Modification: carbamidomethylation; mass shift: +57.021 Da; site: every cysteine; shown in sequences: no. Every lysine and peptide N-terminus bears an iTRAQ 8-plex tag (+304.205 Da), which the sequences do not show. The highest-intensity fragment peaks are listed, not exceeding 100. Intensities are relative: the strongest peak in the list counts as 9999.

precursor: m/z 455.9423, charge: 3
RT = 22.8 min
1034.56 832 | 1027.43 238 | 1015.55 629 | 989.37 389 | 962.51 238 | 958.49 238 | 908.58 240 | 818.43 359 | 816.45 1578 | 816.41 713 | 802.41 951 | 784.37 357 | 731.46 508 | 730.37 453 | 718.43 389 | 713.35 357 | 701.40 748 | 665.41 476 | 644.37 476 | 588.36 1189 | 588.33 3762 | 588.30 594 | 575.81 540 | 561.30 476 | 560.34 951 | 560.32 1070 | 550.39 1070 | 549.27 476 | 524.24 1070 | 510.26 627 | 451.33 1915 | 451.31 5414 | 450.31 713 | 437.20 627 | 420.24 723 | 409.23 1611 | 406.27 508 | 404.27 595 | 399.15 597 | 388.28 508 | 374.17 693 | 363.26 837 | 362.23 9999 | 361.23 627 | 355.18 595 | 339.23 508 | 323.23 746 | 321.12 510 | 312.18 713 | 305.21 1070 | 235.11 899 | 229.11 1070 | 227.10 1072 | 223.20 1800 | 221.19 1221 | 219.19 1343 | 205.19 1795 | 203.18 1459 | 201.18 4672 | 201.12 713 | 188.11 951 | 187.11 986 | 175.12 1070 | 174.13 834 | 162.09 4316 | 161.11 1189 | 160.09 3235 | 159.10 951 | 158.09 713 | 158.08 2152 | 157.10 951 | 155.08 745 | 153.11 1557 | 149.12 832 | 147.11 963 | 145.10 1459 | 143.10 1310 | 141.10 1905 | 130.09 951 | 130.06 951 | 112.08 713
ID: GPELDVK
How sure: fairly high
Mods: only the fixed ones; Molecular formula: C47[13C]14H104N14[15N]2O18; Theoretical neutral mass: 1364.8125 Da; Error: -5.4 ppm; Bond coverage: 4 of 6; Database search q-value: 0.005; Organism: Felis catus; Residues whose order the peaks leave open: P2-E3, V6-K7
Marked peaks:
550.39  y2
665.41  y3
362.23  b1
588.33  b3
701.40  b4
816.45  b5
560.34  a3
305.21  whole tag

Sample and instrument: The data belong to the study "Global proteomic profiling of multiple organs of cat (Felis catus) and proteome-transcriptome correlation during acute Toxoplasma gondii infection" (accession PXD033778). The sample was taken from Felis catus. Proteins were digested with trypsin. Instrument of acquisition: TripleTOF 5600.